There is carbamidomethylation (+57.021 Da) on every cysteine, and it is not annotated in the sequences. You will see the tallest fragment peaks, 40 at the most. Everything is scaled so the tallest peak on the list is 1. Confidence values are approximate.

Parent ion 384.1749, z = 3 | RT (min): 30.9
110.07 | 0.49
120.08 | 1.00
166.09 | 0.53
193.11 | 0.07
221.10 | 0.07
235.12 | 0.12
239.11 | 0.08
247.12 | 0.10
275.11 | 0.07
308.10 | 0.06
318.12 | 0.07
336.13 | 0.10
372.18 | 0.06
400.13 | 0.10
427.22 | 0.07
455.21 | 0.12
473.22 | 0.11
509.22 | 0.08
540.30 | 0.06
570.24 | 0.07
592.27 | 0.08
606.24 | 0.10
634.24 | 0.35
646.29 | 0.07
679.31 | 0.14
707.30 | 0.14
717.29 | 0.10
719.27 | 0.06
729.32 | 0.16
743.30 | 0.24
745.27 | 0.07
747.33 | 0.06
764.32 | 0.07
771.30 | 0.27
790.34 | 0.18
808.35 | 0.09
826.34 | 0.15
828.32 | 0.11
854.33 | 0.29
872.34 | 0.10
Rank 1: M[Oxidation]DHPHHTLF, probability 99%
Theoretical neutral mass: 1149.5026 Da; Mass error: +0.3 ppm; Cleavages seen: 5 of 8; Source protein: Serine-protein kinase ATM (ATM, Q13315); Residues: 2550-2558
What each peak is: {"166.09": "y1", "400.13": "b3", "634.24": "b5", "771.30": "b6", "872.34": "b7", "336.13": "b3-CH4SO", "570.24": "b5-CH4SO", "707.30": "b6-CH4SO", "808.35": "b7-CH4SO", "854.33": "b7-H2O", "606.24": "a5", "743.30": "a6", "221.10": "internal HT-H2O", "235.12": "internal HP", "239.11": "internal HT", "372.18": "internal HPH", "473.22": "internal PHHT", "110.07": "H immonium", "120.08": "F immonium"}

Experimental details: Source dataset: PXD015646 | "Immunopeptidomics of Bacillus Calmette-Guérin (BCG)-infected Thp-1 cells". Experimental condition: organism: Homo sapiens infected with Mycobacterium bovis BCG; strain: THP-1; material: macrophage-like cells (PMA-differentiated); treatment: infection with BCG-GFP; extract: HLA class I-bound peptides (W6/32 immunoprecipitation); fraction: pooled odd HPLC fractions. Prep note: protease digestion skipped. The mass spectrometer used for acquisition was Orbitrap Fusion Lumos.